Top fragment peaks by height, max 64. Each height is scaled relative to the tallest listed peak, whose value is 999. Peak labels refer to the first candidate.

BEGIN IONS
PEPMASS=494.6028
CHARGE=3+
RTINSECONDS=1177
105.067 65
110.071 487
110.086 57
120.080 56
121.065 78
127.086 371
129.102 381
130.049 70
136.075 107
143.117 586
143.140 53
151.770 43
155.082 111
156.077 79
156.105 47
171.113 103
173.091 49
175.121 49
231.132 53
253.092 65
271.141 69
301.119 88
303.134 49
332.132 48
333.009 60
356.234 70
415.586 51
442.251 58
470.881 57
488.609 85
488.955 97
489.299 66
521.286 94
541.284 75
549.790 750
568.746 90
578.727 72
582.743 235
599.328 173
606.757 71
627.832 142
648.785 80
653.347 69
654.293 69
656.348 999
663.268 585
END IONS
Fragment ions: 175.12 is y1, 442.25 is y9^2+, 521.29 is y11^2+, 549.79 is y12^2+, 599.33 is y13^2+, 627.83 is y14^2+, 171.11 is b2, 656.35 is b9, 653.35 is y6-NH3, 541.28 is y12-NH3^2+, 143.12 is a2, 488.61 is parent-H2O^3+, 271.14 is int. VGN
Matches:
* GIGGVGGTGGVGNRAPR - 99%
Calculated monoisotopic mass: 1480.7859 Da | Error: +0.5 ppm | Matched intensity: 45% | Bonds covered: 8 of 16 | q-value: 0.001 | Protein: Multimerin-1 (MMRN1, Q13201) | Residues: 164-180 | Species: Homo sapiens

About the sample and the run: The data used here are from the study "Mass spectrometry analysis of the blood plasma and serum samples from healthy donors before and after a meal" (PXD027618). The analysed material came from Homo sapiens. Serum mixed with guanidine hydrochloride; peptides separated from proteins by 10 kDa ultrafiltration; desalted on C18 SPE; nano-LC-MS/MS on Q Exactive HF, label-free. Recorded for this sample: material: blood serum; clinical group: healthy; extract: endogenous peptides (below 10 kDa ultrafiltrate, C18 desalted). Take into account that no protease digestion was applied to these peptides. Run on Q Exactive HF.